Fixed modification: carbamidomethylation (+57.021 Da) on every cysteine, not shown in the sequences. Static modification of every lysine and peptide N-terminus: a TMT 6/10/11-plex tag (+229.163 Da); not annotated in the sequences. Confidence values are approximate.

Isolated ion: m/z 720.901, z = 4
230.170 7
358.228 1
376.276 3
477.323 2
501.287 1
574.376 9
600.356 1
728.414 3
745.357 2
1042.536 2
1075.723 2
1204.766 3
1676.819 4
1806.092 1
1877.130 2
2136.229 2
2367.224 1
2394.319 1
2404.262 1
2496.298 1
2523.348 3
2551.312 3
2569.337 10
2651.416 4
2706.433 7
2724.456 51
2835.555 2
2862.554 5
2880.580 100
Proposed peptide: QEEEMQAKEDELQKTK - 0.90
Modifications: only the fixed ones
Formula: C112[13C]16H214N26[15N]4O41S
Calculated mass: 2879.5722 Da
Intensity explained: 57%
Cleavages seen: 9 of 15
Organism: Homo sapiens
Stretches of unproven order: M5-Q6, K8-D10, L12-K14
Matched peaks: {"prec": 2880.580, "whole tag": 230.170, "b10": 1676.819, "y6": 1204.766, "y15": 2523.348, "y1": 376.276, "y2": 477.323, "y5": 1075.723, "y12": 2136.229, "b4": 745.357, "y10": 1877.130, "y9": 1806.092, "y14": 2394.319, "b1": 358.228, "b14": 2404.262}

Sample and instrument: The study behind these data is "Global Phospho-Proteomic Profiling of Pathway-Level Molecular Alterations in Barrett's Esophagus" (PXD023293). Species: Homo sapiens. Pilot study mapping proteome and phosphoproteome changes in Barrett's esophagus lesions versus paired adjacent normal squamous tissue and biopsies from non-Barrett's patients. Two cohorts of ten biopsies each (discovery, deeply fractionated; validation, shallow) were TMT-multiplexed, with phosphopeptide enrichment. Sample details: material: esophageal biopsy; multiplexed: Barrett's esophagus, paired adjacent normal and non-Barrett's control biopsies. Protease used: trypsin. These spectra were measured on Q Exactive HF-X. Multiply charged fragments may be listed at their singly charged m/z, since the data were charge-deconvoluted.